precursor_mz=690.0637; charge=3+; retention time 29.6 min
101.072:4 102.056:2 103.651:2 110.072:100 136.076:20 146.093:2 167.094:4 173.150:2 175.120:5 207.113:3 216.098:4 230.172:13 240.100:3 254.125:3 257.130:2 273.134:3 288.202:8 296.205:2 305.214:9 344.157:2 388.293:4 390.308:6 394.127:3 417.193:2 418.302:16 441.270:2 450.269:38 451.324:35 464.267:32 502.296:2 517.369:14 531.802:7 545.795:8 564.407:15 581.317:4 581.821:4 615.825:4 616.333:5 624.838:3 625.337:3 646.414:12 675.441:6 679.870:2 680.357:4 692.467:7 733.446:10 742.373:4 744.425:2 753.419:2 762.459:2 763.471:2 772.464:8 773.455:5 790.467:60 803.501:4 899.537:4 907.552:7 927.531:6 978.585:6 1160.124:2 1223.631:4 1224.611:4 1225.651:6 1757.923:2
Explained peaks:
- Imm-Q, 101.072
- Imm-E, 102.056
- Imm-H, 110.072
- Imm-Y, 136.076
- internal SQ, 216.098
- tag ion, 305.214
- internal SQQ, 344.157
- a1, 390.308
- b1, 418.302
- y1, 451.324
- b6(2+), 464.267
- b2, 517.369
- b7(2+), 545.795
- y2, 564.407
- b8(2+), 581.317
- b8(2+) M+1, 581.821
- b9-H2O(2+), 615.825
- b9(2+), 624.838
- b9(2+) M+1, 625.337
- b3, 646.414
- y3-NH3, 675.441
- b10-NH3(2+), 680.357
- y3, 692.467
- b4, 733.446
- b5-H2O, 772.464
- b5, 790.467
- y4-NH3, 803.501
- a6, 899.537
- y5, 907.552
- b6, 927.531
- y6, 978.585
Assignment: (tmtpro)-LVESGHYASQQIK(tmtpro)
Probability: 99%
Modified residues: a TMTpro tag on the N-terminus and a TMTpro tag on K13
Calculated mass: 2067.1610 Da
Share of listed intensity explained: 73%
Cleavages seen: 12 of 12
From protein: Triple functional domain protein (Trio, Q0KL02)
Taxon: Mus musculus

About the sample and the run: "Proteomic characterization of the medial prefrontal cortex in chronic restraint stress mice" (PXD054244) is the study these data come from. Taxon: Mus musculus. Conditions of this sample: material: medial prefrontal cortex. enzyme=trypsin. Acquired on Orbitrap Fusion Lumos.